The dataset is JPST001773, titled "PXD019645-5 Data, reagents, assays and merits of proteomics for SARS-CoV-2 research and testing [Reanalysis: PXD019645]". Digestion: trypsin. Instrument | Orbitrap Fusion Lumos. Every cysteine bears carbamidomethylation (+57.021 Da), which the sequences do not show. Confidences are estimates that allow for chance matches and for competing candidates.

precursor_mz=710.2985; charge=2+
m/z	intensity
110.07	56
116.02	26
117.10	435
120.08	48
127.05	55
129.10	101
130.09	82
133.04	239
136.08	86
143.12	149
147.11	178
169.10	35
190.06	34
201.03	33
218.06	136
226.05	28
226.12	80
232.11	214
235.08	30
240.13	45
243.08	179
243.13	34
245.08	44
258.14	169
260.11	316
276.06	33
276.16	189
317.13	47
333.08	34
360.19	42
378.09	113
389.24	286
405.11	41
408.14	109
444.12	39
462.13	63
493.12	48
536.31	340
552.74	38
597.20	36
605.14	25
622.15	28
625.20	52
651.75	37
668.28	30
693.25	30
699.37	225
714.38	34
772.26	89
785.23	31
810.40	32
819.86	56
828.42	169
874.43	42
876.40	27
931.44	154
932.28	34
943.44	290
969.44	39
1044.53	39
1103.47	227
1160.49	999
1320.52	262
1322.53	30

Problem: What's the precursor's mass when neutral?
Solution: 1418.582 Da. Working: subtract the proton mass 1.00728 from the m/z, then multiply by 2.

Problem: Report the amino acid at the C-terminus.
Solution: The residue is lysine (K).

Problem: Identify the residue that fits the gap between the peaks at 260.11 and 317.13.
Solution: The gap equals 57.02 and corresponds to glycine (G), which has a residue mass of 57.02.

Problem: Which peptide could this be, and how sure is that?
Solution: VCGCDEYFLEK [secure]

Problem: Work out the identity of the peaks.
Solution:
| m/z | ion |
|---|---|
| 120.08 | F immonium |
| 129.10 | y1-H2O+ |
| 130.09 | y1-NH3+ |
| 133.04 | C(cam) immonium |
| 136.08 | Y immonium |
| 147.11 | y1+ |
| 190.06 | internal CG-CO |
| 218.06 | internal CG |
| 232.11 | a2+ |
| 243.13 | internal LE |
| 245.08 | internal DE |
| 258.14 | y2-H2O+ |
| 260.11 | b2+ |
| 276.06 | internal CD |
| 276.16 | y2+ |
| 317.13 | b3+ |
| 333.08 | internal GCD |
| 378.09 | internal CGC |
| 389.24 | y3+ |
| 405.11 | internal CDE |
| 408.14 | internal DEY |
| 462.13 | internal GCDE |
| 493.12 | internal CGCD |
| 536.31 | y4+ |
| 651.75 | y10-H2O++ |
| 699.37 | y5+ |
| 810.40 | y6-H2O+ |
| 828.42 | y6+ |
| 943.44 | y7+ |
| 1103.47 | y8+ |
| 1160.49 | y9+ |
| 1320.52 | y10+ |